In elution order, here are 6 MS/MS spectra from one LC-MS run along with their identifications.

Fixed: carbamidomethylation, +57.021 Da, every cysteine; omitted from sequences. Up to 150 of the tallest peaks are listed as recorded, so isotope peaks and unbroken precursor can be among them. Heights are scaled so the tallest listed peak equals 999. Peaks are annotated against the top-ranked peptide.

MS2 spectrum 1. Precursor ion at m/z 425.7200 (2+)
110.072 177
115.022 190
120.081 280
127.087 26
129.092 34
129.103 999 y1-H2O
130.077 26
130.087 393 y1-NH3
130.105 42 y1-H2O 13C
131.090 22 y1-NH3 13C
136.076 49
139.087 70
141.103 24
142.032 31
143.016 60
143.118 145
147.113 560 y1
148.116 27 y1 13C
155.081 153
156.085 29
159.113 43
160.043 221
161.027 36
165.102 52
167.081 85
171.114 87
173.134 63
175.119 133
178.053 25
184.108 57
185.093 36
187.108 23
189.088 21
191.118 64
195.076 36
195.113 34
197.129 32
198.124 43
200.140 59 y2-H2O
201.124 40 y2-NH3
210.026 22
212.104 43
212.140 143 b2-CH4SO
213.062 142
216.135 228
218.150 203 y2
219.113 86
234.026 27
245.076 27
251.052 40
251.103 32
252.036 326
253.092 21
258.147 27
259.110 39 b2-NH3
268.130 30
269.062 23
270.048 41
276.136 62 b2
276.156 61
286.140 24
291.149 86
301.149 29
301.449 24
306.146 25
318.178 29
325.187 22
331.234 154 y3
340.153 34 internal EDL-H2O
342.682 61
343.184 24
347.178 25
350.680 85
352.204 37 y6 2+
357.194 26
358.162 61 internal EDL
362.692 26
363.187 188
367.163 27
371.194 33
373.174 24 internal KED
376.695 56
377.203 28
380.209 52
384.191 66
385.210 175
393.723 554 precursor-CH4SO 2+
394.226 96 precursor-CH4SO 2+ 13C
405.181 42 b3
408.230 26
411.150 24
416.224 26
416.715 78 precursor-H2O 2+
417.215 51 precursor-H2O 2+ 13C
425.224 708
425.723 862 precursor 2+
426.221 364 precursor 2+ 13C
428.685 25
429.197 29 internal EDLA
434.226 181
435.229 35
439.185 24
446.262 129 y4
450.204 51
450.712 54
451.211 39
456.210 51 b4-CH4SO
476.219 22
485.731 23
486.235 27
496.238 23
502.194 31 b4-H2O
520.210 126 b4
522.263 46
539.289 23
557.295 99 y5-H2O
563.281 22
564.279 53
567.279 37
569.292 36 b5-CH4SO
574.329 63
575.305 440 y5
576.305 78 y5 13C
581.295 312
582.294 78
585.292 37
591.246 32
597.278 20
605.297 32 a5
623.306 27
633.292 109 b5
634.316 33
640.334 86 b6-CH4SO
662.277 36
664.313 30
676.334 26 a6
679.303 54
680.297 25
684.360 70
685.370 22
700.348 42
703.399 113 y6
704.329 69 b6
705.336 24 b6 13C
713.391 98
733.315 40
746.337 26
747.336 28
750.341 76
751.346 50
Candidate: M[Oxidation]KEDLAK (very strong, 99%)
Chemical formula: C35H63N9O13S; Intensity explained: 47%; From protein: Myosin heavy chain, fast skeletal muscle (myhb, F1QVX3)

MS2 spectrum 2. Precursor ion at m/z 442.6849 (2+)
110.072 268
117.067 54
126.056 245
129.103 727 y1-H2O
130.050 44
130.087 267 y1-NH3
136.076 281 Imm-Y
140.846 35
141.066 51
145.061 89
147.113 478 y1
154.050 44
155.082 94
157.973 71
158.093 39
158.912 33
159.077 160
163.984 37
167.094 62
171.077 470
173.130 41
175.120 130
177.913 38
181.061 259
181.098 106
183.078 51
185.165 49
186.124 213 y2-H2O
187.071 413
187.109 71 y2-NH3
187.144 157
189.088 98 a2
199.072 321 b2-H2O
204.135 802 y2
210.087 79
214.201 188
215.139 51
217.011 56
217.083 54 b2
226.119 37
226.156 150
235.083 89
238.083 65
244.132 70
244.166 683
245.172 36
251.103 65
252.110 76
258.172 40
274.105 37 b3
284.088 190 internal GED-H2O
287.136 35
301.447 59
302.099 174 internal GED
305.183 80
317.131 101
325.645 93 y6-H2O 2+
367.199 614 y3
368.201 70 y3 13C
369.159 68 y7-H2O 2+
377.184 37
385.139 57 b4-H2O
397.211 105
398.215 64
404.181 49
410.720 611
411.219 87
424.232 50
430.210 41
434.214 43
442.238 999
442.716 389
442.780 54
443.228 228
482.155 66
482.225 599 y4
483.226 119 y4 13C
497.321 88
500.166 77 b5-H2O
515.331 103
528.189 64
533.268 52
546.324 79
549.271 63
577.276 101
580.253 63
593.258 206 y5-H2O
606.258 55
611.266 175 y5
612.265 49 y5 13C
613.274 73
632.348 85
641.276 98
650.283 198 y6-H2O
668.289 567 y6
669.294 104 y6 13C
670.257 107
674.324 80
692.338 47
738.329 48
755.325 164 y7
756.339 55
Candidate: ESGEDYGK (very strong, 99%)
Chemical formula: C36H53N9O17; Intensity explained: 43%; From protein: C-type mannose receptor 2 isoform X1 (LOC100537272, A0AC58IBQ2)

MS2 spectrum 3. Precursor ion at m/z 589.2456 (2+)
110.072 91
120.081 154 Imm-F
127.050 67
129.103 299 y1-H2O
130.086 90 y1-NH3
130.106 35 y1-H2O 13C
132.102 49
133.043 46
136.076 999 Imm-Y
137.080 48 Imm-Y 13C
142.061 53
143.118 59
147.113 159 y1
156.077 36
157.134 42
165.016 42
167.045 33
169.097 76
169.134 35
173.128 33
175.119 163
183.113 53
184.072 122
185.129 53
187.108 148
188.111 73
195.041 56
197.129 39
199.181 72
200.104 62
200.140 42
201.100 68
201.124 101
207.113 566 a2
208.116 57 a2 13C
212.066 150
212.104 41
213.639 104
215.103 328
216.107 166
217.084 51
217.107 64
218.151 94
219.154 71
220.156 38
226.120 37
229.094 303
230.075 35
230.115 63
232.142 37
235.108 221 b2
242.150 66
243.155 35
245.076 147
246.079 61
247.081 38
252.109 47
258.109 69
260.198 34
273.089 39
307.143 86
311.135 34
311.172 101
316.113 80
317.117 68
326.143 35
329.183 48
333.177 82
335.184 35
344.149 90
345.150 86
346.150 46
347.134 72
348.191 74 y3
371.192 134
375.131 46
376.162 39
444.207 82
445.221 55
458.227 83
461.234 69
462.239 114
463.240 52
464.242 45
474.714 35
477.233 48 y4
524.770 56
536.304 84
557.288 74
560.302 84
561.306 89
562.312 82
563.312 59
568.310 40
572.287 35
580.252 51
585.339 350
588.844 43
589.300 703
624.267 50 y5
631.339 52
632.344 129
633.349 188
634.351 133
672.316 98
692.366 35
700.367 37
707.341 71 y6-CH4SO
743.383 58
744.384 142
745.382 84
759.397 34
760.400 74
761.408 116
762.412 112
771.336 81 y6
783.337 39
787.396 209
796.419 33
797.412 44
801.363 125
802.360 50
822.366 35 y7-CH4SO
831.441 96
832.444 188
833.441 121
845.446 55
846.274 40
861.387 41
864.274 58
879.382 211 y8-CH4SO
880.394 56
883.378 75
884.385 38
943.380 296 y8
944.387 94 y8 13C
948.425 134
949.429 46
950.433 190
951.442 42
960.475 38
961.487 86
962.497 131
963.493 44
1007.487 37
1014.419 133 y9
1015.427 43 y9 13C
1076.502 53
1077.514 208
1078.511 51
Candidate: YAGDFM[Oxidation]ESNK (very strong, 99%)
Chemical formula: C50H72N12O19S; Intensity explained: 26%; From protein: ferroxidase (hephl1a, X1WD76)
Further peaks fit a co-eluting peptide: NNFEDLHCK [z=2] - b2 229.094, y2 307.143, b3 376.162, y4 557.288, y5 672.316, y6 801.363, y7 948.425

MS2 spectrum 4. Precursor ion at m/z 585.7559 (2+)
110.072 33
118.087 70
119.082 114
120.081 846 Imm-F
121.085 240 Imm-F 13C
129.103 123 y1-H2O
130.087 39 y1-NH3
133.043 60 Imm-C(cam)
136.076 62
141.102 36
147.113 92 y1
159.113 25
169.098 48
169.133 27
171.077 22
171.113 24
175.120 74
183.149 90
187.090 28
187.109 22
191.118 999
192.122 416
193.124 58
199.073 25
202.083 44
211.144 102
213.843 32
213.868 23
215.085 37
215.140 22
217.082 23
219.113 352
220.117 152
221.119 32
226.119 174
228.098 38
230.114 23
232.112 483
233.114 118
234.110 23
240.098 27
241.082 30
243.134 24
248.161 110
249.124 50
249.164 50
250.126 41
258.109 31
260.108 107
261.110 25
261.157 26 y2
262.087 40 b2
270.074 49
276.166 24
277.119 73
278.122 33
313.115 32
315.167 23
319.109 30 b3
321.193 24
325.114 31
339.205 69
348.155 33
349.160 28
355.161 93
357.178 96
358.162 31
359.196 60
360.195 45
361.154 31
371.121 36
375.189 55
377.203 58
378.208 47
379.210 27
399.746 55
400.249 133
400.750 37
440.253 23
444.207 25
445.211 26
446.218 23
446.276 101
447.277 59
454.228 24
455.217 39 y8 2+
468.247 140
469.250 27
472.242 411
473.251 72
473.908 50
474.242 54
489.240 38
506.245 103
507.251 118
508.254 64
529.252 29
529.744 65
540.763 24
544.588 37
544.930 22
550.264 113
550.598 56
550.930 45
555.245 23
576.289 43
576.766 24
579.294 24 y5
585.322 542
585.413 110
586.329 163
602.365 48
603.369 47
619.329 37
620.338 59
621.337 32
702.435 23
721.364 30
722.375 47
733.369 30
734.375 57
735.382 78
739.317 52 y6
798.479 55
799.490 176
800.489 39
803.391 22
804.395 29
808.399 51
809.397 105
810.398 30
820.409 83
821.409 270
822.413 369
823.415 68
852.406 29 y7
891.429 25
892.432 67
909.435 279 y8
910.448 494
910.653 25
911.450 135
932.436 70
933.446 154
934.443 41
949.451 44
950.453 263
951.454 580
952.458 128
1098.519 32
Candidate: TCGLCGNFNK (strong, 90%)
Chemical formula: C47H75N15O16S2; Intensity explained: 14%; From protein: Mucin-5B (muc2.1, A0AC58IXE6)
Further peaks fit a co-eluting peptide: AFESNIEETK [z=2] - b2 219.113, y2 248.161, b3 348.155, y3 377.203, y4 506.245, y5 619.329, y7 820.409, y8 949.451

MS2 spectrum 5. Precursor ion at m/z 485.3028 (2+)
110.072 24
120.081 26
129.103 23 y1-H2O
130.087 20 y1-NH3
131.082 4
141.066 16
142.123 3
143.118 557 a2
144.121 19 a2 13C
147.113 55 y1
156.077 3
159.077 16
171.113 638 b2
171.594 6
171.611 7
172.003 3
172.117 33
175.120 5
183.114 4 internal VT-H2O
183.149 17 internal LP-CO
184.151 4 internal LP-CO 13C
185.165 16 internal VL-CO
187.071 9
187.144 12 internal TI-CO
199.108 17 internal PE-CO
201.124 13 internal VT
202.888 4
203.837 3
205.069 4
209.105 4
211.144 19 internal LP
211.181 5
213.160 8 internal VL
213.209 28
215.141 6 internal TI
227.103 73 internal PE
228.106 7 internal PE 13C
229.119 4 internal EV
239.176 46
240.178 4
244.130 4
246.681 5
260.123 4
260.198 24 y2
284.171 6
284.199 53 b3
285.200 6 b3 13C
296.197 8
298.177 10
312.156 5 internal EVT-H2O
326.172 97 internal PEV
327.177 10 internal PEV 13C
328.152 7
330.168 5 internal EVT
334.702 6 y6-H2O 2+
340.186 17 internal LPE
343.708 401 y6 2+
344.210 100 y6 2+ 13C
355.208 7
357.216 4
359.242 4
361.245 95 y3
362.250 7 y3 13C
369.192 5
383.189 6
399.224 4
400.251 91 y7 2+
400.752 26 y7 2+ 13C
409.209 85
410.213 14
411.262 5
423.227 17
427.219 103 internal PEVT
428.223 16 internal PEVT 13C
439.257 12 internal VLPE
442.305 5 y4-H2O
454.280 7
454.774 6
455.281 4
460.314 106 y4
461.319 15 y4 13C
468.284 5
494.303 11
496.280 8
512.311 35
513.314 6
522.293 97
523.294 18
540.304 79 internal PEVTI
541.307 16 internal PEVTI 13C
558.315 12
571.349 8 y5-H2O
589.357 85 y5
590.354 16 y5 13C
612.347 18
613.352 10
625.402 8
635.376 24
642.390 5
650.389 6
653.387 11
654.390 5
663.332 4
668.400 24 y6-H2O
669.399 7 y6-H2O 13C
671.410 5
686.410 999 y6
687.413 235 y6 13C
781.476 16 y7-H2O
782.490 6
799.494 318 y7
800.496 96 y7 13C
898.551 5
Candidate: AVLPEVTIK (very strong, 99%)
Chemical formula: C45H80N10O13; Intensity explained: 86%; From protein: MHC class II antigen (mhc2dab, Q8MGW8)

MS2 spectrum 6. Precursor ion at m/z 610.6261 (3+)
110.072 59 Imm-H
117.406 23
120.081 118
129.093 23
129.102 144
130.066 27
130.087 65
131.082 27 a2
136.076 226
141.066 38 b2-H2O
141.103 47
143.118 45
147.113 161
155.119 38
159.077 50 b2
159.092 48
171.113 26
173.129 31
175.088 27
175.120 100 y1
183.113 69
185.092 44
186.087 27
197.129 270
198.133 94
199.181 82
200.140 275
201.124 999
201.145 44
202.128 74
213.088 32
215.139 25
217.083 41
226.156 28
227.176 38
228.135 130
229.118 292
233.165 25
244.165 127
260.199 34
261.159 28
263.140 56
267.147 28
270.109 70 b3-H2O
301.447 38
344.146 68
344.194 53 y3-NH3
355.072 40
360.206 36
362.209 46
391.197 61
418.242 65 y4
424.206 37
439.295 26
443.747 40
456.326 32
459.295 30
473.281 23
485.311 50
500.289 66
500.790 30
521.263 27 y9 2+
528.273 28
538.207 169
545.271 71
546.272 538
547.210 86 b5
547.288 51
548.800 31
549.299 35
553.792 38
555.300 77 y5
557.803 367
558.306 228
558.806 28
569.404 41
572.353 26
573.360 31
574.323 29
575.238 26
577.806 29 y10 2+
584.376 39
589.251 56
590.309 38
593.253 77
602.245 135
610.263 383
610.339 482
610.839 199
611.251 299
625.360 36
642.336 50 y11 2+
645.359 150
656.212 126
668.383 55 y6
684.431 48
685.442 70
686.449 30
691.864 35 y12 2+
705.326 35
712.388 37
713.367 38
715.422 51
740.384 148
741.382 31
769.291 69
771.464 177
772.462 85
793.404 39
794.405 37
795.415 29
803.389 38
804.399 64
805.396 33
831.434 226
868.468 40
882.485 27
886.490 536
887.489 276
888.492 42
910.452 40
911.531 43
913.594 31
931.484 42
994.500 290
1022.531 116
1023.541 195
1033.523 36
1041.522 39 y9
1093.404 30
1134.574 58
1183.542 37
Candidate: GTECVELCNVLHGSVR (strong, 90%)
Chemical formula: C74H124N24O26S2; Intensity explained: 7%; From protein: Receptor protein-tyrosine kinase (erbb2, Q5EBY4)
Further peaks fit a co-eluting peptide: NLYWADAQLK [z=2] - y1 147.113, b2 228.135, y2 260.199, b3 391.197, y4 459.295, y5 574.323, y6 645.359, y7 831.434, y8 994.500

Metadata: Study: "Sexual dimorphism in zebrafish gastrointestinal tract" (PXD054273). The sample was taken from Danio rerio. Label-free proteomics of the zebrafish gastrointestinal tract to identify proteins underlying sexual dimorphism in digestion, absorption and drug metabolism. GI tract homogenized in 1% SDS with sonication; proteins run ~2 cm into 12% SDS-PAGE, in-gel reduction, alkylation and trypsin digestion; peptides extracted with formic acid/acetonitrile; label-free LC-MS/MS on Q Exactive HF. Sample conditions: material: gastrointestinal tract. The peptides result from digestion with trypsin. Precursors were fragmented using HCD; instrument: Q Exactive HF.